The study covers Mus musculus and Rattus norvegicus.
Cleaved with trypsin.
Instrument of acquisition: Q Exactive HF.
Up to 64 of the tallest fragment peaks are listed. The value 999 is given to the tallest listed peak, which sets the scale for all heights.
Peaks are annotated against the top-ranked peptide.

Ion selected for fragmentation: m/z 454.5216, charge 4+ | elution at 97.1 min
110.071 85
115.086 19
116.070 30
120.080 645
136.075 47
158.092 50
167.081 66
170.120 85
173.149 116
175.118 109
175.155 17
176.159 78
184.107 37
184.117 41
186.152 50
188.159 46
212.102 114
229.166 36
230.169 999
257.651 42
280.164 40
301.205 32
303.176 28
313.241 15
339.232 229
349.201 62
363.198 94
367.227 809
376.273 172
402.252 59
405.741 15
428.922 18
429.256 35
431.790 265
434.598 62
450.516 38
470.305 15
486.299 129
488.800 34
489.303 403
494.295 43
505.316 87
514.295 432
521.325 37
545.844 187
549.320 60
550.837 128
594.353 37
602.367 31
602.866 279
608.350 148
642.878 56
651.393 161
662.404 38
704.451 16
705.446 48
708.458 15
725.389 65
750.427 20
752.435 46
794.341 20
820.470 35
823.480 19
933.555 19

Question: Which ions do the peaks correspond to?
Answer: 230.169 whole tag, 367.227 b1, 120.080 immonium F, 514.295 b2, 489.303 y4++, 602.866 y6++, 431.790 y3++, 339.232 a1, 545.844 y5++, 376.273 y1, 651.393 y7++, 486.299 a2, 212.102 PN internal, 363.198 b4++, 505.316 y2, 110.071 immonium H, 725.389 b4, 434.598 y7+++, 642.878 y7-NH3++, 257.651 b2++, 184.117 b1++, 184.107 PN-CO internal, 594.353 y6-NH3++, 820.470 b5-H2O

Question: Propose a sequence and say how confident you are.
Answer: (+229.16)-HFPNIDK(+229.16)EK(+229.16)
Estimated probability: 0.99